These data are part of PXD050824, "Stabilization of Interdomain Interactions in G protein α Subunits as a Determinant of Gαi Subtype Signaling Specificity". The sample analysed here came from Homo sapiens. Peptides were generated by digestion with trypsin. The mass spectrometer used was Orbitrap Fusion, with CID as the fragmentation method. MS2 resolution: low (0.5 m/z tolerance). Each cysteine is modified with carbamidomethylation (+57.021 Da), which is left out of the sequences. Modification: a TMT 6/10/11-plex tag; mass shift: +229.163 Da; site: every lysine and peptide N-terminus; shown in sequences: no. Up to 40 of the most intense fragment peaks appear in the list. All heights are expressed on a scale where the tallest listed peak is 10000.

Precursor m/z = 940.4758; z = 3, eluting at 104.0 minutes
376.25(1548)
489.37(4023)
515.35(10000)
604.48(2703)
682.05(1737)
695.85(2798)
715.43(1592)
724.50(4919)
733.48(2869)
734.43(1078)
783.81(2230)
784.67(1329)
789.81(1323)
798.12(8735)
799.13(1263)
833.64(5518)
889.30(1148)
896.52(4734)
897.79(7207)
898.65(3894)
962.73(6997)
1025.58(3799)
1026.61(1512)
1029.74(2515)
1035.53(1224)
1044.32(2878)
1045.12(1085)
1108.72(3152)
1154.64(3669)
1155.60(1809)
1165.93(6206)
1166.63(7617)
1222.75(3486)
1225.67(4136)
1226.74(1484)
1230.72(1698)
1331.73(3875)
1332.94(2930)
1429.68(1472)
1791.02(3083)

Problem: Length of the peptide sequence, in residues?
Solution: It contains 18 residues.

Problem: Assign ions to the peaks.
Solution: 376.25 -> y1, 489.37 -> y2, 604.48 -> y3, 733.48 -> y4, 896.52 -> y5, 1025.58 -> y6, 1154.64 -> y7, 1225.67 -> y8, 1429.68 -> y10, 1791.02 -> y13, 1029.74 -> b5, 515.35 -> b5²⁺, 1230.72 -> b7, 695.85 -> b8²⁺, 724.50 -> b9²⁺, 798.12 -> b10²⁺, 833.64 -> b11²⁺, 897.79 -> b12²⁺, 962.73 -> b13²⁺, 1044.32 -> b14²⁺, 1108.72 -> b15²⁺, 1165.93 -> b16²⁺, 1222.75 -> b17²⁺, 889.30 -> b12-H2O²⁺ or b12-NH3²⁺, 734.43 -> y4 13C, 1026.61 -> y6 13C, 1155.60 -> y7 13C, 1226.74 -> y8 13C

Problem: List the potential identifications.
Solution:
  KQQADSNCGFAEEYEDLK, probability 99%

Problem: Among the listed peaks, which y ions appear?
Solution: y1, y2, y3, y4, y5, y6, y7, y8, y10 and y13.

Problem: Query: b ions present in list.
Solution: b5, b7, b8, b9, b10, b11, b12, b13, b14, b15, b16 and b17.

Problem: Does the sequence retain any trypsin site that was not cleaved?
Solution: The chain stayed uncut after K1, which makes 1.